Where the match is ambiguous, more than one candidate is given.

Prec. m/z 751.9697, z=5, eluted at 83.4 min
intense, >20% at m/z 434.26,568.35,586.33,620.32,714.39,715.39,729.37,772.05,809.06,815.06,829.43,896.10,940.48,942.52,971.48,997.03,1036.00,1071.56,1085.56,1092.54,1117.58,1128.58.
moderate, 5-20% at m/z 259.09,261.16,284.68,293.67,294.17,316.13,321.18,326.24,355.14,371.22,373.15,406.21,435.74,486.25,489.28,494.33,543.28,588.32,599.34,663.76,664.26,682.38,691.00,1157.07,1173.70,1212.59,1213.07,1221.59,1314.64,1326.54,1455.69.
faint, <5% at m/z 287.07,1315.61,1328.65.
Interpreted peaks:
m/z 321.18: y3 +SSK
m/z 434.26: y4 +L
m/z 620.32: y6 +AD
m/z 435.74: y8^2 +HI
m/z 1085.56: y10 +SQ
m/z 543.28: y10^2
m/z 971.48: y17^2
m/z 1036.00: y18^2 +E
m/z 691.00: y18^3
m/z 1092.54: y19^2 +L
m/z 1157.07: y20^2 +E
m/z 1221.59: y21^2 +E
m/z 599.34: b5
m/z 829.43: b7 +TE
m/z 942.52: b8 +L
m/z 1071.56: b9 +E
m/z 1128.58: b10 +G
m/z 1212.59: y21-H2O^2
m/z 1213.07: y21-NH3^2
m/z 1455.69: y25-NH3^2
m/z 682.38: b6-H2O
m/z 406.21: b7-H2O^2
m/z 259.09: internal-EE
m/z 316.13: internal-WE
m/z 373.15: internal-EGW
Match: KIEDLTELEGWEELEDNEKEQISQHIADLSSK, 0.99
Molecular formula: C161H255N41O62
Error: +1.6 ppm
Explained intensity: 47%
Organism: Mus musculus
Measured neutral mass: 3754.812 Da
Order not fixed by the main ion series: K1-L5, T6-E7, D16-I22, S23-Q24, H25-I26, A27-D28, S30-K32

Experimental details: Organism(s): Mus musculus. Proteins were cut into peptides with trypsin. Fragmentation by HCD; spectra measured on Q Exactive HF-X.